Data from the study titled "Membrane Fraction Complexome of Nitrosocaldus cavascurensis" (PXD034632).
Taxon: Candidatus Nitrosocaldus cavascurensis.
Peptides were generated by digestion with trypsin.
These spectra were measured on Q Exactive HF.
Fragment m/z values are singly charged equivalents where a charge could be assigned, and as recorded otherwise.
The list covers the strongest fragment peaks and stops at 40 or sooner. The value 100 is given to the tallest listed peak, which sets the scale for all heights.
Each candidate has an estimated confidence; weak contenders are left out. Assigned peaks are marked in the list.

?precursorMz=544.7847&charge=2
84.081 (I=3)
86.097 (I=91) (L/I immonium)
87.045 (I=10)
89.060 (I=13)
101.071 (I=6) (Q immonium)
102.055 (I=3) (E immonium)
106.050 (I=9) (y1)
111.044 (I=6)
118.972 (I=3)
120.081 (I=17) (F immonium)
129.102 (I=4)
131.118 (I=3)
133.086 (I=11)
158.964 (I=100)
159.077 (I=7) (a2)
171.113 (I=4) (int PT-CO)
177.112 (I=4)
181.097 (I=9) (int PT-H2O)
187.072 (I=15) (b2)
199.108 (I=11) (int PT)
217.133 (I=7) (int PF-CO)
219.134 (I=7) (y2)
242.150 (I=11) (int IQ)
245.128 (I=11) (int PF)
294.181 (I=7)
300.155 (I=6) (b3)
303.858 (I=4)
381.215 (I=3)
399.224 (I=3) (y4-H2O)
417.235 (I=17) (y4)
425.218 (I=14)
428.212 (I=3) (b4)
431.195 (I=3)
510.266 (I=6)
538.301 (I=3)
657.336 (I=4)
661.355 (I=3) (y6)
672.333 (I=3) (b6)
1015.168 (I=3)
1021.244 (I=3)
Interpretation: GEIQPFPTLS, probability 99%
PTMs: none; Formula: C50H77N11O16; Bond coverage: 6 of 9; Observed mass: 1087.555 Da; Cleavage: one end was not made by the enzyme